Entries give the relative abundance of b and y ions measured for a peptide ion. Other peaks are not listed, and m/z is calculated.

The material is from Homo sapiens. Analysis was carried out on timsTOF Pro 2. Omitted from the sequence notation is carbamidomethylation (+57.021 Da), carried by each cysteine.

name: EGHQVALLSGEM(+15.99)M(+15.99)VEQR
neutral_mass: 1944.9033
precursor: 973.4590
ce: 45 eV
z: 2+
Mz: [324.13,452.19,551.26,622.29,678.32,735.38,825.36,848.46,935.49,1011.42,1211.54,1268.59,1395.66,1494.73]
I: [0.814,0.371,0.732,0.464,0.289,0.103,0.866,0.278,0.103,1.000,0.474,0.278,0.464,0.103]
annotation: ["b3+","b4+","b5+","b6+","y5+","b7+","y6+","b8+","b9+","y8+","y10+","b12+","y12+","y13+"]

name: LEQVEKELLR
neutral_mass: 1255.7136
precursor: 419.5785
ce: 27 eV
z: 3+
Mz: [243.13,288.20,394.24,401.29,443.77,470.26,507.80,530.33,572.32,658.42,787.47,886.54]
I: [0.677,0.536,0.512,0.630,0.748,0.512,0.897,0.984,0.662,0.929,0.472,1.000]
annotation: ["b2+","y2+","y6++","y3+","y7++","b4+","y8++","y4+","y9++","y5+","y6+","y7+"]

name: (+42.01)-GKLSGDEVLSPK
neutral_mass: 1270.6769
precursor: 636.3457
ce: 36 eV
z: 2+
Mz: [244.17,331.20,428.25,787.42,844.44,941.49,1028.53,1044.56]
I: [1.000,0.527,0.682,0.209,0.644,0.419,0.419,0.326]
annotation: ["y2+","y3+","b4+","y7+","y8+","b9+","b10+","y10+"]

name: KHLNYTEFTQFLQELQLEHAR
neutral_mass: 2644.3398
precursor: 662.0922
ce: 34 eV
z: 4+
Mz: [379.25,433.75,443.72,493.29,512.26,562.30,567.78,618.84,625.34,631.81,656.35,692.37,753.40,757.40,825.92,866.48,880.46,886.44,995.51,995.53,1033.51,1123.59,1134.56,1236.67,1262.62,1383.74]
I: [0.367,0.727,1.000,0.461,0.547,0.758,0.484,0.641,0.383,0.797,0.461,0.531,0.484,0.500,0.766,0.695,0.336,0.336,0.164,0.367,0.266,0.305,0.312,0.391,0.453,0.180]
annotation: ["b3+","y7++","b7++","b4+","y4+","y9++","b9++","y10++","y5+","b10++","b5+","y11++","y6+","b6+","b13++","y7+","y14++","b7+","y16++","y8+","b8+","y9+","b9+","y10+","b10+","y11+"]

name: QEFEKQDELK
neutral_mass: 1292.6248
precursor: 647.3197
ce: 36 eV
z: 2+
Mz: [258.11,389.24,504.27,632.33,760.42,889.46,905.40,1034.44,1036.53,1147.53]
I: [0.222,0.565,1.000,0.808,0.717,0.606,0.202,0.475,0.556,0.565]
annotation: ["b2+","y3+","y4+","y5+","y6+","y7+","b7+","b8+","y8+","b9+"]

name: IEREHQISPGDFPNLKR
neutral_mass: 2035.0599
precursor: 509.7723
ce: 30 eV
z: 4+
Mz: [303.21,314.20,333.17,387.73,397.20,399.24,416.30,453.74,473.76,497.26,522.29,528.28,530.34,545.79,565.80,627.39,631.81,665.34,705.34,774.46,793.40,819.42,889.49,906.48,946.51,993.51,1043.56,1147.59]
I: [0.337,0.712,0.663,0.739,0.940,0.413,0.321,0.554,0.440,0.440,0.391,0.500,0.630,0.658,0.554,1.000,0.750,0.353,0.418,0.804,0.217,0.315,0.163,0.277,0.245,0.261,0.375,0.473]
annotation: ["y2+","y5++","b5++","y6++","b6++","b3+","y3+","b7++","y8++","b8++","y9++","b4+","y4+","b9++","y10++","y5+","b11++","b5+","b12++","y6+","b6+","y14++","y7+","b7+","y8+","b8+","y9+","b10+"]

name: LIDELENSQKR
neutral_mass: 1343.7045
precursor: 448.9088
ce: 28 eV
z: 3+
Mz: [303.21,342.20,381.20,431.27,437.74,471.24,502.26,518.30,559.78,616.32,632.35,761.39,874.47,1003.52,1118.54]
I: [0.333,0.177,0.425,0.409,0.457,0.269,0.328,0.328,1.000,0.554,0.409,0.393,0.436,0.586,0.258]
annotation: ["y2+","b3+","y6++","y3+","y7++","b4+","y8++","y4+","y9++","y10++","y5+","y6+","y7+","y8+","y9+"]

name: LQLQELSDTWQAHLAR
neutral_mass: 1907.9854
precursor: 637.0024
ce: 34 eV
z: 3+
Mz: [242.15,359.24,496.30,567.34,592.79,612.34,649.34,695.39,713.86,725.42,777.89,834.43,881.47,898.46,982.52,1097.55,1184.58,1554.77]
I: [0.505,0.838,0.867,0.733,0.819,0.524,0.886,0.676,1.000,0.229,0.743,0.810,0.448,0.733,0.667,0.990,0.476,0.095]
annotation: ["b2+","y3+","y4+","y5+","y10++","b5+","y11++","y6+","y12++","b6+","y13++","y14++","y7+","y15++","y8+","y9+","y10+","y13+"]

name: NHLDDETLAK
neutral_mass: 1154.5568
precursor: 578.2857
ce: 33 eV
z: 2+
Mz: [218.15,252.11,365.19,432.28,480.22,561.32,595.25,676.35,724.29,791.38,825.34,904.46,938.42,1009.46]
I: [0.687,0.473,0.595,0.435,0.511,0.573,0.679,0.160,0.870,0.725,0.382,1.000,0.069,0.511]
annotation: ["y2+","b2+","b3+","y4+","b4+","y5+","b5+","y6+","b6+","y7+","b7+","y8+","b8+","b9+"]

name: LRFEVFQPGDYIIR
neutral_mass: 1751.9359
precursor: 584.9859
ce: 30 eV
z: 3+
Mz: [270.19,401.29,417.23,546.30,564.35,645.37,679.38,736.40,792.44,833.45,920.50,961.51]
I: [0.747,0.529,0.427,0.688,0.616,0.457,0.471,0.391,1.000,0.580,0.384,0.065]
annotation: ["b2+","y3+","y7++","b4+","y4+","b5+","y5+","y6+","b6+","y7+","b7+","y8+"]